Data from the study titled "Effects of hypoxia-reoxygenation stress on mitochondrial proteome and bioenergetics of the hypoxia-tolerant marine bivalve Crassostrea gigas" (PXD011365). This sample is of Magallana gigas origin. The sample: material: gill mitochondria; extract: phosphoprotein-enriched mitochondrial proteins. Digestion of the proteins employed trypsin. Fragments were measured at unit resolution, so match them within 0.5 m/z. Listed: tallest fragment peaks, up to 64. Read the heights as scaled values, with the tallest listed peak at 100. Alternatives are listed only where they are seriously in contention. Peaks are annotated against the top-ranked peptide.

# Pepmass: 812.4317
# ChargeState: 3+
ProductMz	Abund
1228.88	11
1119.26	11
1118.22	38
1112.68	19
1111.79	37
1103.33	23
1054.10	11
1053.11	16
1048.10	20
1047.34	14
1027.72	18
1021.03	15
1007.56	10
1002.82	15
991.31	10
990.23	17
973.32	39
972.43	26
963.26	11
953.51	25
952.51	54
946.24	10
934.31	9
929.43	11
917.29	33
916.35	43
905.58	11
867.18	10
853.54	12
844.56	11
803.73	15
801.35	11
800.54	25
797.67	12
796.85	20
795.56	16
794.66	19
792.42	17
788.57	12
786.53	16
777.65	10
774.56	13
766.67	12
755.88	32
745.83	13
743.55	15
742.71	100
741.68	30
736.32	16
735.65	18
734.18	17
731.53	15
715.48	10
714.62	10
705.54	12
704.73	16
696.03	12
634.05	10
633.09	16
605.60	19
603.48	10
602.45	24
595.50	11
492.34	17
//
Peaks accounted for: y4 492.34; y5 605.60; b13++ 633.09; b15++ or y6 704.73; y15++ 742.71; b8 853.54; b19++ 916.35; b9 952.51; b9 M+1 953.51; b21++ 1021.03; y9 1027.72; y12 1228.88
Candidate sequences: {"SHTLMDPAVPSAGGSPLIVLPTFK": "high, 90%"}
Elemental formula: C111H179N27O32S; Monoisotopic mass: 2434.2930 Da; Precursor error: -8.1 ppm; Matched intensity: 29%; Backbone bonds with an ion: 8 of 23; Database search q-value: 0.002; Residues the ladder does not order: S1-A8, P10-A12, G14-S15, P16-V19, T22-K24